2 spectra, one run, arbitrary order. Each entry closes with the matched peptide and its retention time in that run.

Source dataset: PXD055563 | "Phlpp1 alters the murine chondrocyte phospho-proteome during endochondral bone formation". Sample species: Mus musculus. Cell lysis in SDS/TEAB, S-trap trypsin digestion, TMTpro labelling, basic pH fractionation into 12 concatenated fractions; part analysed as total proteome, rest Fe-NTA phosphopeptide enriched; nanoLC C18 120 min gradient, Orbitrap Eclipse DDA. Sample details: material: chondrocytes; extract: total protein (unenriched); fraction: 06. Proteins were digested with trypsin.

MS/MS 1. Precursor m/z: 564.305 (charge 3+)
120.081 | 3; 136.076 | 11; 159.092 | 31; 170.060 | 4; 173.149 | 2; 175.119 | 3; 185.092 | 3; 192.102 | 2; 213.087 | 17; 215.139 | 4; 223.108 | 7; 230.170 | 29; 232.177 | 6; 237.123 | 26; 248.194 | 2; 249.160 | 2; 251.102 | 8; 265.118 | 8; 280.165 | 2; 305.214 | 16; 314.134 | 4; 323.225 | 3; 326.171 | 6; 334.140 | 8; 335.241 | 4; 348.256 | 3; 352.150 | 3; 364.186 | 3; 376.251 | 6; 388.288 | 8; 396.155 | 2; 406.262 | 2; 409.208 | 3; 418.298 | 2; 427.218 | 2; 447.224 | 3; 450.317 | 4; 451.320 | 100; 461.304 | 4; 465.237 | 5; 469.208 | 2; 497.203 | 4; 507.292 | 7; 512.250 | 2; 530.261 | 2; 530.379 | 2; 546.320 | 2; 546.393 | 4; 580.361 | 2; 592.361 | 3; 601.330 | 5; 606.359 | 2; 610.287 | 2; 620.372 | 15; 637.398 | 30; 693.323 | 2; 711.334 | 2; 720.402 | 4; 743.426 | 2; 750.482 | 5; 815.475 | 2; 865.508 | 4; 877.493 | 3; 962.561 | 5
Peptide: TYSYLTPDLWK(+304.21) (confidence 0.99)
Peaks accounted for: imm(Y) (136.076) | imm(W) (159.092) | internal PD-CO (185.092) | internal PD (213.087) | internal LT (215.139) | internal YS-CO (223.108) | a2 (237.123) | internal YS (251.102) | b2 (265.118) | tag ion (305.214) | internal TPD (314.134) | internal PDL (326.171) | b3-H2O (334.140) | b3 (352.150) | internal SYL (364.186) | internal LTPD (427.218) | y1 (451.320) | internal SYLT (465.237) | b4-H2O (497.203) | internal PDLW (512.250) | b5-H2O (610.287) | y2-NH3 (620.372) | y2 (637.398) | b6-H2O (711.334) | y3 (750.482) | y4 (865.508) | y5 (962.561)
RT (min): 101.5

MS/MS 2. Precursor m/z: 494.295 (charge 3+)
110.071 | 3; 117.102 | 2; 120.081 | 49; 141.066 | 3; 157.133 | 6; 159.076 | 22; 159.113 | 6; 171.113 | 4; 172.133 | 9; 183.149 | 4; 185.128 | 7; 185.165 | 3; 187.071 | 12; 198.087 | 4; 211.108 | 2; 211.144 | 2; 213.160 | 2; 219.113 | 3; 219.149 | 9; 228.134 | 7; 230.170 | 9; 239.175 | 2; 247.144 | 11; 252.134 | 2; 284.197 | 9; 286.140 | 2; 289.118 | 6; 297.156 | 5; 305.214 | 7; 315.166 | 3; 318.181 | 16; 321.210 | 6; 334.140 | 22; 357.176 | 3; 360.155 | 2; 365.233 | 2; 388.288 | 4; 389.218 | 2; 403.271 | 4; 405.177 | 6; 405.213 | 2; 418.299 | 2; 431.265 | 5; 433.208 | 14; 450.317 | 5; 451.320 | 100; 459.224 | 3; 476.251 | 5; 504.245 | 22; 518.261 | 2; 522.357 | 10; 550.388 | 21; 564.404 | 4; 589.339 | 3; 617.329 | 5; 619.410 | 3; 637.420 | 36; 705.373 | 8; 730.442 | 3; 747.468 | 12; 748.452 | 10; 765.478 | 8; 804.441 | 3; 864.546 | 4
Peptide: DAFVAIVQSVK(+304.21) (confidence 0.99)
Peaks accounted for: imm(F) (120.081) | internal AI-CO (157.133) | a2 (159.076) | internal VA (171.113) | internal AI (185.128) | internal IV-CO (185.165) | b2 (187.071) | internal IV (213.160) | internal AF (219.113) | internal FV-CO (219.149) | internal VQ (228.134) | internal FV (247.144) | internal VAI (284.197) | internal VQS-H2O (297.156) | tag ion (305.214) | internal VQS (315.166) | internal AFV (318.181) | b3 (334.140) | internal AFVA (389.218) | a4 (405.213) | internal FVAI (431.265) | b4 (433.208) | y1 (451.320) | a5 (476.251) | b5 (504.245) | y2 (550.388) | a6 (589.339) | b6 (617.329) | y3-H2O (619.410) | y3 (637.420) | y4-H2O (747.468) | y4-NH3 (748.452) | y4 (765.478) | y5 (864.546)
RT (min): 102.2